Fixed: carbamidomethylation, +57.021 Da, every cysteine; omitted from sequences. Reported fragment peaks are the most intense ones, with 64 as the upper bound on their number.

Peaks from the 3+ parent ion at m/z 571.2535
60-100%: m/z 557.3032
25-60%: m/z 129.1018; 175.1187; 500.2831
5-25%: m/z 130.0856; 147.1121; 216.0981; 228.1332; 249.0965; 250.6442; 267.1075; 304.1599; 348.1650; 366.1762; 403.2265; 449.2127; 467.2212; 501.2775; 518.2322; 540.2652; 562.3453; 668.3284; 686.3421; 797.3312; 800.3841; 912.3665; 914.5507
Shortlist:
- EHVTSENDNEGPVER, confident, 99%
Elemental formula: C68H106N22O30
Mass error: -3.4 ppm
Share of listed intensity explained: 70%
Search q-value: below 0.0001
Precursor neutral mass: 1710.739 Da
Residues the ladder does not order: E1-H2, S5-N7
Ion assignments: y5 at 557.3032; y4 at 500.2831; y1 at 175.1187; b2 at 267.1075; b2-H2O at 249.0965; y6 at 686.3421; b3 at 366.1762; b8 at 912.3665; y4²⁺ at 250.6442; y2 at 304.1599; y7 at 800.3841; y3 at 403.2265; b4 at 467.2212; b3-H2O at 348.1650; b4-H2O at 449.2127; y6-H2O at 668.3284; b7 at 797.3312

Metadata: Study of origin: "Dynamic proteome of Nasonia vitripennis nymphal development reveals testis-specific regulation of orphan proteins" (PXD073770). The origin of the sample is Nasonia vitripennis. The protease used was trypsin. Mass spectrometer: Q Exactive HF.